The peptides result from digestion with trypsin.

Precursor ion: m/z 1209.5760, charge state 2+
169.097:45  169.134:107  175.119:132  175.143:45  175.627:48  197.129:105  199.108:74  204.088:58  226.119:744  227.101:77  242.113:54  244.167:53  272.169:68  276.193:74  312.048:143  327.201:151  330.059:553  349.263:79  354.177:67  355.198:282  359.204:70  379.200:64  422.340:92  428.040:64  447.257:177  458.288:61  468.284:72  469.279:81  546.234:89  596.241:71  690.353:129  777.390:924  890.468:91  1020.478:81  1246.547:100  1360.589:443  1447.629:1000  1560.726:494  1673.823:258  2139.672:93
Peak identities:
| m/z | ion |
|---|---|
| 175.119 | y1 +R |
| 272.169 | y2 +P |
| 359.204 | y3 +S |
| 1020.478 | y9 |
| 1246.547 | y11 +PE |
| 1360.589 | y13 +GG |
| 1447.629 | y14 +S |
| 1560.726 | y15 +L |
| 1673.823 | y16 +I |
| 242.113 | internal-PSG |
| 355.198 | internal-PSGI |
| 468.284 | internal-PSGII |
Hits:
- EFNPSGIILSGGPESTTEENSPR (probable, 90%)
Mods: none
Calculated monoisotopic mass: 2417.1347 Da
Share of listed intensity explained: 41%
Cleavages seen: 9 of 22
Stretches of unproven order: E1-I7, P13-E14, S15-N20